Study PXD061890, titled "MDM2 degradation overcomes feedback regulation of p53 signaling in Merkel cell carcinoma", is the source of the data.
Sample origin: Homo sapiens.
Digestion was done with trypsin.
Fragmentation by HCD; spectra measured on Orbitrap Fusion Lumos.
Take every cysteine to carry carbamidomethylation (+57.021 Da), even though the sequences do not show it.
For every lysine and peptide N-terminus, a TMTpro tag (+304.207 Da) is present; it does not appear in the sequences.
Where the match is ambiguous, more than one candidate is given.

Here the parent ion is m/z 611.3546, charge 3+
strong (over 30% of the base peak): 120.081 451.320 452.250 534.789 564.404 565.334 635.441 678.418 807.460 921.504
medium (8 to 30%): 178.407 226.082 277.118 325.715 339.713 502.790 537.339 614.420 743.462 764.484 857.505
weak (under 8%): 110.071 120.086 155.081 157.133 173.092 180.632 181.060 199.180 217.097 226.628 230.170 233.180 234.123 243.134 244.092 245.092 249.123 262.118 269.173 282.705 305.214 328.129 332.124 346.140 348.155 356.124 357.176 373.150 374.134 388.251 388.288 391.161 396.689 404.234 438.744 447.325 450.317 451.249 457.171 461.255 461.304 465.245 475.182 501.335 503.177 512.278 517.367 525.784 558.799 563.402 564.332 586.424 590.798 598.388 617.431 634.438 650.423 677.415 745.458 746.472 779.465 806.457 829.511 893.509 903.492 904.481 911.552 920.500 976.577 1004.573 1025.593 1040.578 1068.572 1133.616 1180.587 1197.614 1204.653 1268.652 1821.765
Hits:
1) M(ox)IIENFEALK: 99%
Modified residues: oxidation on M1 | Chemical formula: C71[13C]14H140N14[15N]4O23S | Calculated mass: 1831.0411 Da | Precursor error: +0.5 ppm | Cleavages seen: 9 of 9 | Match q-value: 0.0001 | Taxon: Homo sapiens
Interpreted peaks: Imm-F = 120.08, int. EN-H2O = 226.08, int. NF-CO = 234.12, int. IE = 243.13, int. EN = 244.09, int. FE-CO = 249.12, int. NF = 262.12, int. FE = 277.12, y2(2+) = 282.71, tag ion = 305.21, int. FEA = 348.16, int. IEN = 357.18, int. ENF-H2O = 373.15, int. ENF = 391.16, y1 = 451.32, b1 = 452.25, b2-CH4SO = 501.34, a2 = 537.34, y2 = 564.40, b2 = 565.33, b3-CH4SO = 614.42, y3-H2O = 617.43, y3 = 635.44, a3 = 650.42, b3 = 678.42, b4-CH4SO = 743.46, y4-H2O = 746.47, y4 = 764.48, a4 = 779.47, b4 = 807.46, b5-CH4SO = 857.51, a5 = 893.51, b5-H2O = 903.49, b5-NH3 = 904.48, y5 = 911.55, b5 = 921.50, b6-CH4SO = 1004.57, y6 = 1025.59, a6 = 1040.58, b6 = 1068.57, b7-CH4SO = 1133.62, b7-NH3 = 1180.59, b7 = 1197.61, b8-CH4SO = 1204.65, b8 = 1268.65